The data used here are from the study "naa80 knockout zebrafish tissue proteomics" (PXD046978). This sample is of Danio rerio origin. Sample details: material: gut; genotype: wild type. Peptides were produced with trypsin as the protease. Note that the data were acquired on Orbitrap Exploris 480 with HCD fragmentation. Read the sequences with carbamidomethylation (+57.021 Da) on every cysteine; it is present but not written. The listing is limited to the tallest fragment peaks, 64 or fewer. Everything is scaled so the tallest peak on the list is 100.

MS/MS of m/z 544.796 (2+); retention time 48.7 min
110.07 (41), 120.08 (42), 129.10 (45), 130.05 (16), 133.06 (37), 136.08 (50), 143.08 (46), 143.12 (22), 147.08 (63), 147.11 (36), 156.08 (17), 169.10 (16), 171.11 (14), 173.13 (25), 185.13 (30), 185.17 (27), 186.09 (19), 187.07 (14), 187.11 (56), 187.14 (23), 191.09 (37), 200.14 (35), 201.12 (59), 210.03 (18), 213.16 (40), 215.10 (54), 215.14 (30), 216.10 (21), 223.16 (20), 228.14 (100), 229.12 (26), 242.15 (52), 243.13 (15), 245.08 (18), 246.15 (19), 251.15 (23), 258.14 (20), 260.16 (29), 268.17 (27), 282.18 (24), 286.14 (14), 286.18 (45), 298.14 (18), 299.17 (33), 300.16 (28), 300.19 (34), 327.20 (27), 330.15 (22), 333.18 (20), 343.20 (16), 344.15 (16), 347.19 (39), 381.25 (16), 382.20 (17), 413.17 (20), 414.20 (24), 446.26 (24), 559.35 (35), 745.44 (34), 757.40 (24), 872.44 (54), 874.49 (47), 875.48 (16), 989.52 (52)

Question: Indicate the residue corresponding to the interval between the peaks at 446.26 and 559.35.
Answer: Gap: 113.09 | Match: leucine or isoleucine (L/I) | Residue mass: 113.08

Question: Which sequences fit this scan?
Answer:
1. VDESVLVAEK - confident

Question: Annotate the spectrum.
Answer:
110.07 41 unknown
120.08 42 unknown
129.10 45 y1-H2O
130.05 16 unknown
133.06 37 unknown
136.08 50 unknown
143.08 46 unknown
143.12 22 unknown
147.08 63 unknown
147.11 36 y1
156.08 17 unknown
169.10 16 unknown
171.11 14 unknown
173.13 25 unknown
185.13 30 unknown
185.17 27 unknown
186.09 19 unknown
187.07 14 unknown
187.11 56 a2
187.14 23 unknown
191.09 37 unknown
200.14 35 unknown
201.12 59 unknown
210.03 18 unknown
213.16 40 unknown
215.10 54 b2
215.14 30 unknown
216.10 21 unknown
223.16 20 unknown
228.14 100 unknown
229.12 26 unknown
242.15 52 unknown
243.13 15 unknown
245.08 18 unknown
246.15 19 unknown
251.15 23 unknown
258.14 20 y2-H2O
260.16 29 unknown
268.17 27 unknown
282.18 24 internal SVL-H2O
286.14 14 unknown
286.18 45 unknown
298.14 18 unknown
299.17 33 unknown
300.16 28 internal VAE
300.19 34 internal SVL
327.20 27 unknown
330.15 22 unknown
333.18 20 unknown
343.20 16 unknown
344.15 16 b3
347.19 39 y3
381.25 16 unknown
382.20 17 unknown
413.17 20 b4-H2O
414.20 24 unknown
446.26 24 y4
559.35 35 y5
745.44 34 y7
757.40 24 unknown
872.44 54 unknown
874.49 47 y8
875.48 16 unknown
989.52 52 y9

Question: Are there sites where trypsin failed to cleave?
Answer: None.

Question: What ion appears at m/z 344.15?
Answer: Ion: b3. m/z: 344.15. Corresponds to the first 3 residues (VDE), charge 1+.